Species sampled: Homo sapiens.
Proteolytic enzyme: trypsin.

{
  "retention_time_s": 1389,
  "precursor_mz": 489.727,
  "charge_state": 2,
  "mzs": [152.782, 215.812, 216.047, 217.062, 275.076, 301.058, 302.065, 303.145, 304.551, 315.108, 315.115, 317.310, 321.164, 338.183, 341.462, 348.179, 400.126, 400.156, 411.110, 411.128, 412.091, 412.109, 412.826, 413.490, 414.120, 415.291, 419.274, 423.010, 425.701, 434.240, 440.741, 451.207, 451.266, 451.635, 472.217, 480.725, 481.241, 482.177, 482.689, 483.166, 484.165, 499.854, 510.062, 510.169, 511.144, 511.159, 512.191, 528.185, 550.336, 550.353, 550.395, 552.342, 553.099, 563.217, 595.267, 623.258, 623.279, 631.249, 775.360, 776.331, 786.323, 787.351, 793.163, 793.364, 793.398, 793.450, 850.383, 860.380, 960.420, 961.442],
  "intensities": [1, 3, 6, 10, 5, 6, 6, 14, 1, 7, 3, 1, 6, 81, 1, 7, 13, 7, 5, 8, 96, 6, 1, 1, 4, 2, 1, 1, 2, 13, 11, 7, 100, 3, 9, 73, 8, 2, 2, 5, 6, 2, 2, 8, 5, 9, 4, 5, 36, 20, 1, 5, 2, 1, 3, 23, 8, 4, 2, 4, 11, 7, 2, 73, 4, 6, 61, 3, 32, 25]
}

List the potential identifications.
QGY[Phospho]VIYR (confidence 99%)

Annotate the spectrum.
301.058 int. GY[Phospho] | 338.183 y2 | 400.126 int. GY[Phospho]V | 411.110 b3-H2O | 412.091 b3-NH3 | 425.701 y6(2+) | 434.240 y3-NH3 | 440.741 precursor-H3PO4(2+) | 451.266 y3 | 480.725 precursor-H2O(2+) | 510.169 b4-H2O | 511.159 b4-NH3 | 528.185 b4 | 550.336 y4 | 623.258 b5-H2O | 776.331 y5-NH3 | 786.323 b6-H2O | 793.364 y5 | 850.383 y6

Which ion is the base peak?
Identity of m/z 451.266: y3 - the last 3 residues (IYR), charge 1+.

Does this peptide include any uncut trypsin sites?
No.

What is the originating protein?
Large ribosomal subunit protein eL15 (RPL15, P61313), residues 57 to 63.